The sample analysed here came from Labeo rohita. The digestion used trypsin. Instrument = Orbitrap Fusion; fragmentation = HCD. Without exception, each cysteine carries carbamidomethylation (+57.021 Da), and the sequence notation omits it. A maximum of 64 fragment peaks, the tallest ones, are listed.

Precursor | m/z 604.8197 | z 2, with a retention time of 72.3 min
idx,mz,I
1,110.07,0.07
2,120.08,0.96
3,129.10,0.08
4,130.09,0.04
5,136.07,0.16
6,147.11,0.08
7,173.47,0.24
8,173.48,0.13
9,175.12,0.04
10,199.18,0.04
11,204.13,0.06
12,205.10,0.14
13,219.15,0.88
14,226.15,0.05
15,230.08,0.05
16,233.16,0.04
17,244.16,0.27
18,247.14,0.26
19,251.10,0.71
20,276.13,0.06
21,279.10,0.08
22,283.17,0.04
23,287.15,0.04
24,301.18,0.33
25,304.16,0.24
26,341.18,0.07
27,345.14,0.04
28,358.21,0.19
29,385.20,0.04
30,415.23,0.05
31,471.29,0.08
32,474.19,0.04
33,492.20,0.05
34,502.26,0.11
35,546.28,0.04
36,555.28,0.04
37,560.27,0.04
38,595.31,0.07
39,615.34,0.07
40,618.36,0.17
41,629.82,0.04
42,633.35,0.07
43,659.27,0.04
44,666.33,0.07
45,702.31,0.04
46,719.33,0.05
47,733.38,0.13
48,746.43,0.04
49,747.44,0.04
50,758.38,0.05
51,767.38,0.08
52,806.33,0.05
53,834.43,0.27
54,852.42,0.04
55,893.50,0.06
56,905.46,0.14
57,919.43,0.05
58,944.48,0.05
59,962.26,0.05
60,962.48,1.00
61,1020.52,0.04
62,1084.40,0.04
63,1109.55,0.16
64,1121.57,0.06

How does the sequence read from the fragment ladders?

Converting the precursor at m/z 604.8197 (2+) to neutral mass gives 1207.625 Da.

y ions in order from the C-terminus, measured from water plus a proton (19.018):
y1 147.11: +128.09 = K
y2 244.16: +97.05 = P
y3 358.21: +114.05 = N
y4 471.29: +113.08 = L/I
y5 618.36: +147.07 = F
y6 733.38: +115.02 = D
y7 834.43: +101.05 = T
y8 905.46: +71.03 = A
y9 962.48: +57.02 = G
y10 1109.55: +147.07 = F
From the final y ion to the whole peptide (MH+): 99.08 = V

Stepping through the b ions from the N-terminus, beginning from a proton (1.007):
b2 247.14: +246.13 = possibly F + V (order not shown)
b3 304.16: +57.02 = G

Matched to VFGATDFLNPK, 1207.624 Da calc. The masses do not tell L from I, so that choice is not read from the ladders.

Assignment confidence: 99%
Fragment ions: 962.48: y9, 120.08: F immonium, 219.15: a2, 834.43: y7, 244.16: y2, 247.14: b2, 304.16: b3, 358.21: y3, 618.36: y5, 1109.55: y10, 205.10: FG internal, 905.46: y8, 733.38: y6, 129.10: y1-H2O, 147.11: y1, 471.29: y4, 341.18: y3-NH3, 276.13: FGA internal, 944.48: y9-H2O, 226.15: y2-H2O, 130.09: y1-NH3, 345.14: GATD internal, 546.28: y10-H2O 2+, 555.28: y10 2+
Probably mixed in: DYFGAHTYELLSNPGK (3+, m/z 604.63): 204.13: y2, 279.10: b2, 301.18: y3, 415.23: y4, 502.26: y5, 615.34: y6, 1020.52: y9, 1121.57: y10